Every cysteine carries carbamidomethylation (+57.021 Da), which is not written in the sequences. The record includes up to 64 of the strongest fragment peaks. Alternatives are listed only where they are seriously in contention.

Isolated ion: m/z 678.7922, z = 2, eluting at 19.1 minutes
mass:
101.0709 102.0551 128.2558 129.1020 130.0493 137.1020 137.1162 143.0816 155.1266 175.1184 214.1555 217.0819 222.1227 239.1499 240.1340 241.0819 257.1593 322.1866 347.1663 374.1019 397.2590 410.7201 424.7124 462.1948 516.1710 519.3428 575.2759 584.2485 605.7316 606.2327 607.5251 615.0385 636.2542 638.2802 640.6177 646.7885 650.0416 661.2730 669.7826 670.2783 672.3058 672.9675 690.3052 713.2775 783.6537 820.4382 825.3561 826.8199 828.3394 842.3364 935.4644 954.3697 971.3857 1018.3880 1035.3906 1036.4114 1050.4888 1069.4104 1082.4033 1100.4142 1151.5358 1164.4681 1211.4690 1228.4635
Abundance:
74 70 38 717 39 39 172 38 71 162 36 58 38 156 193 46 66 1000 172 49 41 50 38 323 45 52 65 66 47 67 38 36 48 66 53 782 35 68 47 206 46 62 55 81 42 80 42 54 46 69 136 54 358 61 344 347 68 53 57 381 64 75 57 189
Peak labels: 322.1866 -> y2, 646.7885 -> precursor-CH4SO^2, 1100.4142 -> y8, 971.3857 -> y7, 1035.3906 -> b8, 670.2783 -> precursor-NH3^2, 240.1340 -> b2-NH3, 1228.4635 -> y9, 175.1184 -> y1, 239.1499 -> b2-H2O, 101.0709 -> imm. Q, 102.0551 -> imm. E, 842.3364 -> y6, 606.2327 -> y9-NH3^2, 257.1593 -> b2, 584.2485 -> y4, 1082.4033 -> y8-H2O, 669.7826 -> precursor-H2O^2, 605.7316 -> y9-H2O^2
Rank 1: KQEEEEM(+15.99)DFR
Posterior probability: 99%
Modifications: oxidation on M7; Chemical formula: C55H85N15O23S; Protein match: RAC-alpha serine/threonine-protein kinase (AKT1, P31749); Location: 112-121; Protein's organism: Homo sapiens; Neutral mass: 1355.570 Da; Residues the ladder does not order: M7-D8

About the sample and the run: Sample organism: Homo sapiens. The digestion used trypsin. The technique used to fragment the peptides was HCD.